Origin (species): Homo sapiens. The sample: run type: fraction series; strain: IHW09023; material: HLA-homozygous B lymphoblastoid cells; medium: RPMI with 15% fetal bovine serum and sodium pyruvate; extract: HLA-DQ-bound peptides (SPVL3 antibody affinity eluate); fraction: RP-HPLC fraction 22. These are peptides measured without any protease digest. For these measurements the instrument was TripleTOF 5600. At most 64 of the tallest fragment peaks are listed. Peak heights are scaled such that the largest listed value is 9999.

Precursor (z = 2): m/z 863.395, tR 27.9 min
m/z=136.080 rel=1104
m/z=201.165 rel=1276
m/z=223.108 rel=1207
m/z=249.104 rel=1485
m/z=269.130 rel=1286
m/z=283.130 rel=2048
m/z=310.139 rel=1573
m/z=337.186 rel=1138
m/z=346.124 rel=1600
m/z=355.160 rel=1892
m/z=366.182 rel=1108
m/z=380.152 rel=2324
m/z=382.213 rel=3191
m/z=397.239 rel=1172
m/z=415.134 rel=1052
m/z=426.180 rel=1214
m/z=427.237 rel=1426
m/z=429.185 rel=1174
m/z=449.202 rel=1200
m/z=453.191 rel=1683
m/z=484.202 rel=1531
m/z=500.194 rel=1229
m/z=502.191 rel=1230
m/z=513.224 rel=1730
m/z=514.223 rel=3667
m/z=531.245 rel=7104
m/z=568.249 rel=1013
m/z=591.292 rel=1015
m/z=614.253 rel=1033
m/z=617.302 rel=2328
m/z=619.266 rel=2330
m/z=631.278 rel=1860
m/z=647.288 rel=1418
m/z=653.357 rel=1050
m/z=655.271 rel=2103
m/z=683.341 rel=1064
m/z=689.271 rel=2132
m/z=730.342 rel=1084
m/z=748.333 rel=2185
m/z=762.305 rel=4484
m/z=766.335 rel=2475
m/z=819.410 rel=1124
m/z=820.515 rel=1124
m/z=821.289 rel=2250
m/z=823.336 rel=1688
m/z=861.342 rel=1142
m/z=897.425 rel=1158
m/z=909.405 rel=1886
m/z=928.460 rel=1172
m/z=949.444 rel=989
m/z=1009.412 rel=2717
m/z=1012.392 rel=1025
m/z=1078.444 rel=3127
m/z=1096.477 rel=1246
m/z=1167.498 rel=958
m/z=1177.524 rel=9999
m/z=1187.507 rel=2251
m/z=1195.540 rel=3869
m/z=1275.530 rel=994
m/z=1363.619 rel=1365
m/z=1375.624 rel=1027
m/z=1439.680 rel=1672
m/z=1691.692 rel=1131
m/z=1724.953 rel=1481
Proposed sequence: [-17.0265]-QPWHSFGADSVPANTE
Confidence: probable
Mods: cyclisation to pyroglutamate on the N-terminus | Molecular formula: C77H104N20O26 | Share of listed intensity explained: 44% | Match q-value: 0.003 | Protein match: Amyloid-beta precursor protein (APP, P05067) | Position in protein: 619-634 | Neutral mass: 1724.775 Da | Residues whose order the peaks leave open: Q1-S5, A8-D9, P12-A13, T15-E16
Fragment assignments: y2 at 249.104, y5 at 531.245, b5 at 619.266, b6 at 766.335, b7 at 823.336, b9 at 1009.412, b10 at 1096.477, b11 at 1195.540, b13 at 1363.619, y3-NH3 at 346.124, y5-H2O at 513.224, b4-H2O at 514.223, b6-H2O at 748.333, b10-H2O at 1078.444, b11-H2O at 1177.524, b12-NH3 at 1275.530, b14-H2O++ at 730.342, int(VPAN) at 382.213, int(HSFG) at 429.185